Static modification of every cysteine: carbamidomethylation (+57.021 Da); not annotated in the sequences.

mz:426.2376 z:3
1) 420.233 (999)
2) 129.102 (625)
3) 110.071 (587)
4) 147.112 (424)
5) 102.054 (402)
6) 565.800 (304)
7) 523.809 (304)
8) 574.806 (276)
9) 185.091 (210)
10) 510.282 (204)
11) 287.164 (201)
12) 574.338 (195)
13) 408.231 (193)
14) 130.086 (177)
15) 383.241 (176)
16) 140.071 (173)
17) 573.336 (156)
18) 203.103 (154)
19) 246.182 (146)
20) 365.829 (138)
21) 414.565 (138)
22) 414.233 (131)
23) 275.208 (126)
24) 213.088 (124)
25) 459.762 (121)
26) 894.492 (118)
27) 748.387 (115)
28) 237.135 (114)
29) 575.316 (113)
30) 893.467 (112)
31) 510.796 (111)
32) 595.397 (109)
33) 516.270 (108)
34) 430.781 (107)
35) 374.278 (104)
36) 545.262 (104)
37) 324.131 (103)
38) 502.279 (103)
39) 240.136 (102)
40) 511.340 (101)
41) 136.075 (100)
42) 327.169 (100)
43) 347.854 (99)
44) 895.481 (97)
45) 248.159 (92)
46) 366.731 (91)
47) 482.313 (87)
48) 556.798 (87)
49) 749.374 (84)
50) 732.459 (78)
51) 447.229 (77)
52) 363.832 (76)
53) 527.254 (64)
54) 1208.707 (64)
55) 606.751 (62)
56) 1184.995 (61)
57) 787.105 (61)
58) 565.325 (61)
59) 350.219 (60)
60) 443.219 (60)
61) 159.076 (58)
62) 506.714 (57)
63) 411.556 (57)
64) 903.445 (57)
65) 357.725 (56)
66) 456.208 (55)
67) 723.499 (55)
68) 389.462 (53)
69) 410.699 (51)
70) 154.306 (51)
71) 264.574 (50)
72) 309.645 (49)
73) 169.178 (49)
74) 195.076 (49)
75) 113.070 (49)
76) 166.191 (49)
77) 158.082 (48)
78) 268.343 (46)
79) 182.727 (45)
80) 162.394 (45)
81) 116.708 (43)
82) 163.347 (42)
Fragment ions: 147.112 (y_1 +K); 246.182 (y_2 +V); 383.241 (y_3 +H); 482.313 (y_4 +V); 595.397 (y_5 +L); 732.459 (y_6 +H); 366.731 (y_6++); 459.762 (y_8++ +GE); 510.282 (y_9++ +T); 574.806 (y_10++ +E); 545.262 (b_5); 516.270 (b_9++); 565.800 (b_10++ +V); 129.102 (y_1-H2O); 130.086 (y_1-NH3); 240.136 (b_2-H2O); 527.254 (b_5-H2O); 556.798 (b_10-H2O++); 420.233 (precursor-H2O+++); 324.131 (int. GEH); 350.219 (int. HLV); 102.054 (imm(E)); 110.071 (imm(H))
Leading candidate: KETGEHLVHVK (99%)
PTMs: none | Monoisotopic mass: 1275.6935 Da | Protein: Filamin-A (FLNA, P21333) | Residues: 2014-2024 | Protein's organism: Homo sapiens

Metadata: The material is from Homo sapiens. The fragmentation method was HCD.